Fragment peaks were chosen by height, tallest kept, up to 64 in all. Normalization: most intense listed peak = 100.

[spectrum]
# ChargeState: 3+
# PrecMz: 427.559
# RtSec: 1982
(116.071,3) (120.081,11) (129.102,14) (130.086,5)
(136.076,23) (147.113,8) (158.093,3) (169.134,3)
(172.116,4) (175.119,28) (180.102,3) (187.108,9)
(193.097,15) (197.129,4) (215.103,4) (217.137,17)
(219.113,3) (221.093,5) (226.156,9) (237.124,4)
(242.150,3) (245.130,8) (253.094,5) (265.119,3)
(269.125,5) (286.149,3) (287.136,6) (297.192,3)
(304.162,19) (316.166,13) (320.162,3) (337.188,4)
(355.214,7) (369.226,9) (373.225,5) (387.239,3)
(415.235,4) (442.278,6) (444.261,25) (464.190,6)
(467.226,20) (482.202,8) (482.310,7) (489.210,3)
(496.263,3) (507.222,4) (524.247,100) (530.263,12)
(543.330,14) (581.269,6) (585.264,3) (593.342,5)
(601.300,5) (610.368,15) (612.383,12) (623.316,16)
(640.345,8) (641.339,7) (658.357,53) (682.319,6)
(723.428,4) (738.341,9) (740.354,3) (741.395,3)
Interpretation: KPFAVDVGYER
Conf.: 99%
Calculated mass: 1279.6561 Da
Cleavages seen: 9 of 10
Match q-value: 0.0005
Precursor neutral mass: 1279.655 Da
Marked peaks:
| m/z | ion |
|---|---|
| 175.12 | y1+ |
| 304.16 | y2+ |
| 467.23 | y3+ |
| 524.25 | y4+ |
| 623.32 | y5+ |
| 738.34 | y6+ |
| 226.16 | b2+ |
| 373.23 | b3+ |
| 444.26 | b4+ |
| 543.33 | b5+ |
| 658.36 | b6+ |
| 158.09 | y1-NH3+ |
| 286.15 | y2-H2O+ |
| 287.14 | y2-NH3+ |
| 507.22 | y4-NH3+ |
| 355.21 | b3-H2O+ |
| 640.35 | b6-H2O+ |
| 187.11 | int VD-CO |
| 193.10 | int GY-CO |
| 215.10 | int VD |
| 219.11 | int FA |
| 221.09 | int GY |
| 245.13 | int PF |
| 316.17 | int PFA |
| 320.16 | int VGY |
| 415.24 | int PFAV |
| 530.26 | int PFAVD |
| 120.08 | imm F |
| 136.08 | imm Y |

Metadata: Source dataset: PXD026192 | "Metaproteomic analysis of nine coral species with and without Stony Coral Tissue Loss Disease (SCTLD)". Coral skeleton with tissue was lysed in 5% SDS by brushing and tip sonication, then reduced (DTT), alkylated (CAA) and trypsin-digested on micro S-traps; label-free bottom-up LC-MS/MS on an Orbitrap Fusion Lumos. Sample details: organism: Meandrina meandrites; material: coral nubbin (tissue with skeleton). Protein digestion was performed with trypsin. Source instrument: Orbitrap Fusion Lumos.